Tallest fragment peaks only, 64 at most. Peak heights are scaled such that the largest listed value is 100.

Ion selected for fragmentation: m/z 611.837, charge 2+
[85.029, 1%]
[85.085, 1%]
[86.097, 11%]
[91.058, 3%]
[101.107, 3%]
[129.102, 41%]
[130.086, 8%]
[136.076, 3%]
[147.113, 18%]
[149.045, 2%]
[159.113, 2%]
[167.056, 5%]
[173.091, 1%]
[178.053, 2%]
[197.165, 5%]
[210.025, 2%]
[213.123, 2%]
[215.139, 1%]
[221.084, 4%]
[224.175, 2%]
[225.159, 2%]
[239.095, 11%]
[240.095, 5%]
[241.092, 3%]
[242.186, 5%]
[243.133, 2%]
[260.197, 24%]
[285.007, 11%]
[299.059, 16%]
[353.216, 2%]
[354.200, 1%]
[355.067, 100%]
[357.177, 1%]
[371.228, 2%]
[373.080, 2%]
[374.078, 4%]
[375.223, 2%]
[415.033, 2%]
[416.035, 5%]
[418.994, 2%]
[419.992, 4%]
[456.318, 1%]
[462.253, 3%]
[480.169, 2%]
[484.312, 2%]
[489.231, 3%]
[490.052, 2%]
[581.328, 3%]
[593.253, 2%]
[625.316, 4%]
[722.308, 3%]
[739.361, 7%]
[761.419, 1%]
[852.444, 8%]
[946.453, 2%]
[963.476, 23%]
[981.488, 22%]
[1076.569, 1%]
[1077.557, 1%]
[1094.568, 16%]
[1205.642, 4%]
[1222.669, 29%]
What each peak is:
mz,ion
147.113,y1
260.197,y2
375.223,y3
462.253,y4
625.316,y5
739.361,y6
852.444,y7
981.488,y8
1094.568,y9
242.186,b2
371.228,b3
484.312,b4
761.419,b6
963.476,b8
1076.569,b9
129.102,y1-H2O
130.086,y1-NH3
224.175,b2-H2O
225.159,b2-NH3
353.216,b3-H2O
354.200,b3-NH3
581.328,b5-NH3
946.453,b8-NH3
101.107,a1
456.318,a4
1222.669,parent
357.177,internal-EIN
480.169,internal-NYSD
86.097,imm L/I
136.076,imm Y
Best match: KLEINYSDIK
Chance of being right: 0.99
Not ruled out: none
Elemental formula: C55H91N13O18
Bonds covered: 9 of 9
From protein: DUF4292 domain-containing protein (SAMN05444388_101880, A0A1M5HJ96)
Location: 197-206
Organism: Flavobacterium johnsoniae
Precursor neutral mass: 1221.659 Da
Order not fixed by the main ion series: none

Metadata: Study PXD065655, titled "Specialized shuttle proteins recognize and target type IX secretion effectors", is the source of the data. Sample organism: Flavobacterium johnsoniae. Sample conditions: strain: CJ1827 (streptomycin-resistant derivative of ATCC 17061); material: cell lysate; medium: Casitone Yeast Extract (CYE); extract: anti-GFP co-immunoprecipitation after DSSO cross-linking. The digestion used trypsin. Run on Q Exactive Plus. The software merged each recognised isotope cluster into one peak at charge 1.